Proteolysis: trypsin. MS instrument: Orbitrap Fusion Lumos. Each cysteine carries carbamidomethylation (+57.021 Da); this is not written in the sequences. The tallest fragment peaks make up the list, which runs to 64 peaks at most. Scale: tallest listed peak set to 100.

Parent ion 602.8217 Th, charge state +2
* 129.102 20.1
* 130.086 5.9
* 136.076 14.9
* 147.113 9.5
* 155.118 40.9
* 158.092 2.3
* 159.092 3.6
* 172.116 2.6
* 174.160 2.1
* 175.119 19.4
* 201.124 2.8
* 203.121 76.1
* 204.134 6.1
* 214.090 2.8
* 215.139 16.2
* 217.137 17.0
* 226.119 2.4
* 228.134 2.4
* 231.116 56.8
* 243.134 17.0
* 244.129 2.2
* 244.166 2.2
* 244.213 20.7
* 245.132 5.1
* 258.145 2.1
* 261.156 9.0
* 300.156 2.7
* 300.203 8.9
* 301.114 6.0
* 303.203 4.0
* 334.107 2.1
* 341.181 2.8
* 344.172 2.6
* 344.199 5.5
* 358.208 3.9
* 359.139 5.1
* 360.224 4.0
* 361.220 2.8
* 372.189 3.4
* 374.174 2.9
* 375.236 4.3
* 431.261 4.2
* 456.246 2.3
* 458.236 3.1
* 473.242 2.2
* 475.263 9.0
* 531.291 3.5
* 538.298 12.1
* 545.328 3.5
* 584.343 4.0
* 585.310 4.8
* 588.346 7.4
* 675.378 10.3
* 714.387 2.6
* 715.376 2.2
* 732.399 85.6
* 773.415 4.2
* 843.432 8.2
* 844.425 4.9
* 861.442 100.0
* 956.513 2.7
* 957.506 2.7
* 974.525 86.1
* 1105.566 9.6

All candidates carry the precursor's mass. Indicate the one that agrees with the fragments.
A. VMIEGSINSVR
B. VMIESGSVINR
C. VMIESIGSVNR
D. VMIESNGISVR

(A)

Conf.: near certain
Ions assigned: y1-NH3 at 158.092, y1 at 175.119, internal-SI at 201.124, a2 at 203.121, internal-IE-CO at 215.139, internal-MI-CO at 217.137, internal-IN at 228.134, b2 at 231.116, internal-IE at 243.134, internal-MI at 245.132, internal-GSI at 258.145, internal-IEG at 300.156, b3 at 344.199, y3 at 361.220, internal-GSIN at 372.189, internal-MIE at 374.174, y4-NH3 at 458.236, b4 at 473.242, y4 at 475.263, y5 at 588.346, y6 at 675.378, y7-H2O at 714.387, y7-NH3 at 715.376, y7 at 732.399, y8-H2O at 843.432, b8 at 844.425, y8 at 861.442, y9-H2O at 956.513, y9-NH3 at 957.506, y9 at 974.525, y10 at 1105.566